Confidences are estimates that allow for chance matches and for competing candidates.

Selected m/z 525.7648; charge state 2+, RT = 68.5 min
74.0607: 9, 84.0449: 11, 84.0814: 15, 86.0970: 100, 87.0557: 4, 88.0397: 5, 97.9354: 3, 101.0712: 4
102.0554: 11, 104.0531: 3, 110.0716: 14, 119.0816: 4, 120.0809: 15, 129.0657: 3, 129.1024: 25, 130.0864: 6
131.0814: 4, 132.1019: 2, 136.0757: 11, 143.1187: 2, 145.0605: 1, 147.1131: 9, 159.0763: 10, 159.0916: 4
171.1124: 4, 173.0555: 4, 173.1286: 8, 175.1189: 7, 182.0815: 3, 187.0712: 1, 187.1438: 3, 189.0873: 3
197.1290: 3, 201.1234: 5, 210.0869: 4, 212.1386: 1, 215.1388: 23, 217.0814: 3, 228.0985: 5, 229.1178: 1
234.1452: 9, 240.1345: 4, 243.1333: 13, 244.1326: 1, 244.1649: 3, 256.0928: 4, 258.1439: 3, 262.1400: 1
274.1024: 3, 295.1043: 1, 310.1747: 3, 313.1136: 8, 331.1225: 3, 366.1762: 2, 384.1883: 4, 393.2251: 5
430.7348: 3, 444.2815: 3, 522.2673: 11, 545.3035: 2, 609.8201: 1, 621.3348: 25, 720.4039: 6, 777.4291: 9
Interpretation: DGTGVVEFAR (secure)
Calculated monoisotopic mass: 1049.5142 Da
Backbone bonds with an ion: 7 of 9
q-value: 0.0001
Source protein: RRM domain-containing protein (NEMVEDRAFT_v1g202761, A7RVI6)
Taxon: Nematostella vectensis
Observed mass: 1049.515 Da
Stretches of unproven order: D1-G2, F8-A9
Fragment ions: 175.1189 = y1, 393.2251 = y3, 522.2673 = y4, 621.3348 = y5, 720.4039 = y6, 777.4291 = y7, 173.0555 = b2, 274.1024 = b3, 331.1225 = b4, 430.7348 = y8-H2O 2+, 256.0928 = b3-H2O, 313.1136 = b4-H2O, 88.0397 = a1, 145.0605 = a2, 240.1345 = internal TGV-H2O, 258.1439 = internal TGV, 74.0607 = imm(T), 84.0449 = imm(E-H2O), 102.0554 = imm(E), 120.0809 = imm(F)

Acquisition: The specimen is from Nematostella vectensis. Proteolysis: trypsin. Instrument: Q Exactive (fragmentation by HCD).